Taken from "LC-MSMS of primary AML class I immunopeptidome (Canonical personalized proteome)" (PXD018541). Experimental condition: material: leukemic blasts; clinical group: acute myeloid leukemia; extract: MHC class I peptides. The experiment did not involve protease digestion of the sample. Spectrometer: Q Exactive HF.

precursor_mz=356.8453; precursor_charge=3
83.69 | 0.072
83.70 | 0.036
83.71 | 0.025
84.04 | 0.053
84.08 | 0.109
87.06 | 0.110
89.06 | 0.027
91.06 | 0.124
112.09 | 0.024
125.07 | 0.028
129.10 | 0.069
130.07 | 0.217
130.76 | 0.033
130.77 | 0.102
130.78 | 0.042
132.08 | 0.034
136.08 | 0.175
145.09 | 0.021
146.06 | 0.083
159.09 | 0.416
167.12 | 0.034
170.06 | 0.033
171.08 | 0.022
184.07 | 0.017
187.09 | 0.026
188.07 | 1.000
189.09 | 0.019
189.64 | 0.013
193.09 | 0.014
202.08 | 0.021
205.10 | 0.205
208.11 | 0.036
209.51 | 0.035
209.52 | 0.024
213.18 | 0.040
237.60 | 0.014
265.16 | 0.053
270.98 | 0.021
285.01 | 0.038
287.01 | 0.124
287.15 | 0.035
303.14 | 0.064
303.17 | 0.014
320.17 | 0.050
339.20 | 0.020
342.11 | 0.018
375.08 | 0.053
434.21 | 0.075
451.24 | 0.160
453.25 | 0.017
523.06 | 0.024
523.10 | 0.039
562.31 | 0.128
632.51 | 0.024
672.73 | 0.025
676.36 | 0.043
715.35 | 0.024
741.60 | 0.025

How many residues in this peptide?
Its length is 9 residues.

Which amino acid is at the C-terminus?
W (tryptophan).

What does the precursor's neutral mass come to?
(m/z − 1.00728) × 3 = 1067.514 Da.

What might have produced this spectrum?
YRGGKNSTW [0.99]

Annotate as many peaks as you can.
84.08 Imm-K-NH3, 87.06 Imm-N, 112.09 Imm-R-NH3, 136.08 Imm-Y, 159.09 Imm-W, 187.09 y1-H2O, 205.10 y1, 303.14 b2-NH3, 320.17 b2, 434.21 b4, 562.31 b5, 676.36 b6

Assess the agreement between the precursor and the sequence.
Expected m/z 356.8456; deviation -0.7 ppm.

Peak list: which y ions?
y1.

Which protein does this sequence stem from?
Nucleolin (NCL, P19338), residues 473 to 481.

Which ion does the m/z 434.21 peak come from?
Ion b4 is the peak at m/z 434.21: the first 4 residues (YRGG), charge 1+.